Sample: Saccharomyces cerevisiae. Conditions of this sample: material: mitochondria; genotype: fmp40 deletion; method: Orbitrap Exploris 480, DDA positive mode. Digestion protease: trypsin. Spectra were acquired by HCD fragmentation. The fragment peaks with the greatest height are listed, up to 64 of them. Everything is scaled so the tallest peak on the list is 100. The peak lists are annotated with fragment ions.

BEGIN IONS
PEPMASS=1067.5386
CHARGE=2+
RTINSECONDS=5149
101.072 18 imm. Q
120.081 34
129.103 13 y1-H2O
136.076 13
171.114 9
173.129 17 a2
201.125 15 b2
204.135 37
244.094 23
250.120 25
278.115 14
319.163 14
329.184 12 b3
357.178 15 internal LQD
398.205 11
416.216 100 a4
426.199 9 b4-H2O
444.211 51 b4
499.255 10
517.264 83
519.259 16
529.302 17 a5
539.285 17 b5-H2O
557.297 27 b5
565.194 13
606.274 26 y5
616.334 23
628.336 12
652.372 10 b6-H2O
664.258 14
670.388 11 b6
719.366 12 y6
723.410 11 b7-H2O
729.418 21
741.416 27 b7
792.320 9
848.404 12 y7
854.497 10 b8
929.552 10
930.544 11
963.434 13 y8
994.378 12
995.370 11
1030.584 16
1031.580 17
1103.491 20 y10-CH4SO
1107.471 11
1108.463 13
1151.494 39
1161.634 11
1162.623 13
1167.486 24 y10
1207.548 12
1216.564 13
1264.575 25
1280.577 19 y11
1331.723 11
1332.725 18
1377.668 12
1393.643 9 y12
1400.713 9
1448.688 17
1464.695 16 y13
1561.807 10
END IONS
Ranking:
#1 SLQDIIAILGM[+15.9949]DELSEQDK [secure, 99%]
Mass error: +5.4 ppm; Matched intensity: 44%; Backbone bonds with an ion: 12 of 18; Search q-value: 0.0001; From protein: ATP synthase subunit beta, mitochondrial (ATP2, P00830); Precursor neutral mass: 2133.063 Da; Residues whose order the peaks leave open: S1-L2, G10-M11, S15-K19